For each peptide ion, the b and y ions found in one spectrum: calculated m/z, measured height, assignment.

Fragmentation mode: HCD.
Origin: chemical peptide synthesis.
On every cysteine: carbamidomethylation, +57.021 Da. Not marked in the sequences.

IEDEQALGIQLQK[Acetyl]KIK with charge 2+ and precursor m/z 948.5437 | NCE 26
147.113 6 y1
243.134 5 b2
260.197 10 y2
358.161 8 b3
388.292 10 y3
487.203 9 b4
558.397 8 y4
686.299 31 b6
686.456 7 y5
705.446 18 y12^2+
769.967 33 y13^2+
799.383 14 b7
799.540 8 y6
827.480 32 y14^2+
856.405 7 b8
892.002 10 y15^2+
927.599 42 y7
1040.683 19 y8
1097.704 100 y9
1210.788 63 y10
1281.825 47 y11

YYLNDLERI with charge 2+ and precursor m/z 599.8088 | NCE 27
288.203 5 y2
327.134 43 b2
417.246 8 y3
436.745 3 y7^2+
440.218 4 b3
518.277 2 y8^2+
530.330 12 y4
645.357 16 y5
759.400 60 y6
872.484 100 y7
1035.547 16 y8

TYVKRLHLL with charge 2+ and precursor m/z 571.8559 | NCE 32
132.102 2 y1
245.186 20 y2
265.118 58 b2
364.187 5 b3
382.245 11 y3
390.266 4 y6^2+
439.800 30 y7^2+
449.767 89 b7^2+
495.329 4 y4
506.309 100 b8^2+
521.332 24 y8^2+
651.430 22 y5
761.467 11 b6
779.525 57 y6
878.593 91 y7
898.526 30 b7
1041.657 3 y8

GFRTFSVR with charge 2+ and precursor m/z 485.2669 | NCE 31
175.119 100 y1
205.097 14 b2
274.187 6 y2
348.677 4 b6^2+
361.198 16 b3
383.222 8 y6^2+
398.211 3 b7^2+
456.756 4 y7^2+
462.246 8 b4
508.288 28 y4
609.336 79 y5
696.346 38 b6
795.415 37 b7

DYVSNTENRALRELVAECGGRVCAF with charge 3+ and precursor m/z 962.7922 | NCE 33
166.086 14 y1
279.098 100 b2
378.166 29 b3
710.352 14 b12^2+
766.366 29 y7
926.397 14 y8
980.990 14 b17^2+
1126.477 14 y10

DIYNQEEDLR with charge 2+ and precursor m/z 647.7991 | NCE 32
175.119 23 y1
229.118 58 b2
288.203 81 y2
392.182 11 b3
395.190 4 y6^2+
403.230 19 y3
452.212 4 y7^2+
506.225 6 b4
532.273 28 y4
533.744 9 y8^2+
661.315 58 y5
789.374 57 y6
903.417 100 y7
1066.480 96 y8

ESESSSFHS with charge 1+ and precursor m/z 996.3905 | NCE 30
217.082 11 b2
243.109 100 y2
390.177 24 y3
433.157 13 b4
477.209 21 y4
651.273 23 y6
891.348 43 b8

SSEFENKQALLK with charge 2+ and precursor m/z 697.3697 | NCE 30
147.113 67 y1
175.071 20 b2
260.197 53 y2
304.114 45 b3
373.281 29 y3
444.318 28 y4
545.816 52 y9^2+
572.377 51 y5
653.854 17 y11^2+
814.515 60 y7
822.363 34 b7
943.557 85 y8
1090.625 100 y9
1134.543 26 b10
1219.668 15 y10
1247.627 16 b11

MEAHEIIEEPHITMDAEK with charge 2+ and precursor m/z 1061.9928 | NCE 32
147.113 7 y1
261.090 8 b2
276.155 6 y2
332.127 3 b3
347.193 15 y3
462.219 15 y4
469.186 44 b4
593.260 13 y5
598.229 100 b5
658.801 18 b11^2+
694.308 46 y6
711.313 63 b6
715.343 6 b12^2+
763.382 1 y13^2+
765.867 9 b13^2+
807.392 17 y7
824.397 28 b7
827.903 3 y14^2+
888.900 13 b15^2+
896.433 19 y15^2+
924.419 7 b16^2+
931.951 12 y16^2+
944.451 9 y8
953.440 23 b8
988.940 9 b17^2+
996.473 4 y17^2+
1041.503 71 y9
1082.482 31 b9
1170.546 15 y10
1299.589 32 y11
1316.594 9 b11
1412.673 44 y12
1429.678 7 b12
1525.757 35 y13
1530.726 2 b13
1654.799 20 y14
1661.766 1 b14
1776.793 3 b15
1791.858 2 y15

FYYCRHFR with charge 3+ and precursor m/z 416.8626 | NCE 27
175.119 5 y1
308.177 1 y4^2+
311.139 2 b2
322.187 2 y2
388.193 7 y5^2+
459.246 3 y3
469.724 100 y6^2+
551.256 93 y7^2+

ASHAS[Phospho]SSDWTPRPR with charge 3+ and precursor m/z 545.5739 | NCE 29
159.076 3 b2
175.119 6 y1
263.166 7 y4^2+
272.172 6 y2
296.135 30 b3
313.690 4 y5^2+
367.172 13 b4
406.730 100 y6^2+
464.243 3 y7^2+
507.759 8 y8^2+
525.326 12 y4
551.275 28 y9^2+
634.775 10 y10^2+
670.293 6 y11^2+
738.823 4 y12^2+
823.262 12 b8

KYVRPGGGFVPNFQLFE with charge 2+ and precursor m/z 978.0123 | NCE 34
148.060 10 y1
292.166 2 b2
295.129 43 y2
391.234 3 b3
408.213 6 y3
481.764 4 b9^2+
531.298 17 b10^2+
536.271 6 y4
547.335 22 b4
579.825 8 b11^2+
636.846 21 b12^2+
644.388 1 b5
683.340 2 y5
710.380 33 b13^2+
758.431 2 b7
774.410 60 b14^2+
815.452 2 b8
830.952 33 b15^2+
832.433 1 y15^2+
894.436 13 y7
904.486 8 b16^2+
962.521 17 b9
1061.589 100 b10
1158.642 2 b11
1272.685 12 b12
1419.753 5 b13

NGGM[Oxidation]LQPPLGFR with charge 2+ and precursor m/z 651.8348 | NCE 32
172.072 5 b2
175.119 5 y1
229.093 10 b3
322.187 1 y2
343.703 2 y6^2+
376.129 15 b4
379.209 4 y3
489.213 4 b5
492.293 1 y4
589.346 5 y5
617.271 2 b6
686.398 100 y6
814.457 15 y7
927.541 12 y8
1074.576 1 y9
1188.619 1 y11

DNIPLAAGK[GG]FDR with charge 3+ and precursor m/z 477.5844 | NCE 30
175.119 10 y1
230.077 100 b2
290.146 4 y2
340.180 4 y4^2+
343.161 5 b3
368.690 5 y5^2+
404.209 6 y6^2+
437.214 13 y3
439.728 5 y7^2+
496.270 10 y8^2+
544.796 80 y9^2+
601.338 6 y10^2+
624.335 2 b6
628.817 2 b11^2+
679.352 6 y4
736.374 26 y5
807.411 35 y6
878.448 82 y7
991.532 26 y8
1088.585 2 y9